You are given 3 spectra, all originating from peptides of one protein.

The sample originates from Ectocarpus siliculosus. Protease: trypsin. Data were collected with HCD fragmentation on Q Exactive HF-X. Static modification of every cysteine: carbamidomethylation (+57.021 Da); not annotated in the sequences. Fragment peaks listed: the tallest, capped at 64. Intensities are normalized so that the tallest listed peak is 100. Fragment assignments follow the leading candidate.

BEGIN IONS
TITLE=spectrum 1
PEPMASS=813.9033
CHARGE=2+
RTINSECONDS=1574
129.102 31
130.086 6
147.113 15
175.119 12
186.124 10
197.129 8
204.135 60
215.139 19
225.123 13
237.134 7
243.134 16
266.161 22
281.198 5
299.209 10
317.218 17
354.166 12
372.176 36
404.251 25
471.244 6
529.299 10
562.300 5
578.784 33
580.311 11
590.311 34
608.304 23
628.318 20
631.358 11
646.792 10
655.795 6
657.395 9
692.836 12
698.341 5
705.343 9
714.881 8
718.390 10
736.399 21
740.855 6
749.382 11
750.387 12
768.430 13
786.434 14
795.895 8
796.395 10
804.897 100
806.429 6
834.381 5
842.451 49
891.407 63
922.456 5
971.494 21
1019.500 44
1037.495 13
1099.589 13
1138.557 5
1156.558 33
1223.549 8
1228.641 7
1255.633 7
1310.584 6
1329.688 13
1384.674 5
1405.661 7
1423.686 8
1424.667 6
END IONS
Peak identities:
804.897: prec-H2O++
891.407: y9
204.135: y2
1019.500: y10
372.176: b3
590.311: y6
578.784: y11++
1156.558: y11
129.102: y1-H2O
404.251: y4
608.304: b5
266.161: internal HK
736.399: b6
628.318: y12++
215.139: a2
317.218: y3
243.134: b2
147.113: y1
1037.495: b9
225.123: b2-H2O
354.166: b3-H2O
692.836: y13++
580.311: a5
749.382: y14++
718.390: b6-H2O
186.124: y2-H2O
299.209: y3-H2O
646.792: b12-H2O++
705.343: y7
1223.549: b11
1255.633: y12
1405.661: b13-H2O
237.134: internal VH
130.086: y1-NH3
471.244: b4
655.795: b12++
740.855: b14++
1310.584: b12
1384.674: y13
834.381: y8
1138.557: y11-H2O
922.456: b8
Ranked matches:
  ELEVHKGEDGESLGK	99%

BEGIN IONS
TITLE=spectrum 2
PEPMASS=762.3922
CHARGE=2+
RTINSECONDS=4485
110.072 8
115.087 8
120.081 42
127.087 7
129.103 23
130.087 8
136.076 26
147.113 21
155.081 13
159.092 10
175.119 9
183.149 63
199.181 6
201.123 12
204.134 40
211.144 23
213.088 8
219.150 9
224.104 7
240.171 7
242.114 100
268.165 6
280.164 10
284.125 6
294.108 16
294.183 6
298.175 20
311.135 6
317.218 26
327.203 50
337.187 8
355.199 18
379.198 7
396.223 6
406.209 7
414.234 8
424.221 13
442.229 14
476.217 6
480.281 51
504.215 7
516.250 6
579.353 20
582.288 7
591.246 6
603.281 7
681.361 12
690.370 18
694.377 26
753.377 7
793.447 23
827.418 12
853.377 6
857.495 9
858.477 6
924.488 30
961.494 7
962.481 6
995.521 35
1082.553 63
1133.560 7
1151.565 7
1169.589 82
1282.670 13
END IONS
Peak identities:
242.114: b3
1169.589: y11
183.149: internal PL-CO
1082.553: y10
480.281: y4
327.203: a4
204.134: y2
995.521: y9
924.488: y8
317.218: y3
694.377: y6
136.076: Imm-Y
211.144: internal PL
793.447: y7
129.103: y1-H2O
147.113: y1
579.353: y5
298.175: internal PLS
355.199: b4
690.370: y13++
442.229: b5
424.221: b5-H2O
1282.670: y12
155.081: internal GP
201.123: internal LS
681.361: y13-H2O++
280.164: internal PLS-H2O
414.234: a5
337.187: b4-H2O
130.087: y1-NH3
582.288: b7-H2O
127.087: internal GP-CO
224.104: b3-H2O
268.165: internal GPL
Ranked matches:
  SGPLSSAMVDVYLGK	99%

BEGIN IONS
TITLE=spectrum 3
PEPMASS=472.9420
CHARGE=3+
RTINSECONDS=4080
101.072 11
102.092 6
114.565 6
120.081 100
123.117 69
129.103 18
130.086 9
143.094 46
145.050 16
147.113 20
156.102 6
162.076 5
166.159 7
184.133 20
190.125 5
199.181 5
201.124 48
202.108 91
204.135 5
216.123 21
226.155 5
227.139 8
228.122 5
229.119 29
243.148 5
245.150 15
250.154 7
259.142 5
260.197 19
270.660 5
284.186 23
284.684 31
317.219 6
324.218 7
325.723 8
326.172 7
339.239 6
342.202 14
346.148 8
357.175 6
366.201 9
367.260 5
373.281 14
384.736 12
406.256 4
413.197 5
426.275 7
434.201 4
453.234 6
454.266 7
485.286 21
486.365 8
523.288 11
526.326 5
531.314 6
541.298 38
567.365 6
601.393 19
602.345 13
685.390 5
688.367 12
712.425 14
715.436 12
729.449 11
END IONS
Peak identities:
120.081: Imm-F
541.298: b5
147.113: y1
601.393: y5
260.197: y2
129.103: y1-H2O
712.425: y6-NH3
373.281: y3
688.367: b6
729.449: y6
523.288: b5-H2O
101.072: Imm-Q
130.086: y1-NH3
486.365: y4
454.266: b4
326.172: internal PLD
339.239: b3
357.175: internal QDI
226.155: b2
Ranked matches:
  KPLDSFQDILLK	99%
Likely interfering peptide: DLLAVDLGK [z=2] - y2 204.135, b2 229.119, y3 317.219, b3 342.202, y5 531.314, y7 715.436

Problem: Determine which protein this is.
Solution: Chalcone Isomerase (CHI, D7FP06).

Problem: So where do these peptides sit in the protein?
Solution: ELEVHKGEDGESLGK (88-102), KPLDSFQDILLK (149-160), SGPLSSAMVDVYLGK (197-211).

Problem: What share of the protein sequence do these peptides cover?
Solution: The sequence coverage is 42 of 232 residues, equal to 18%.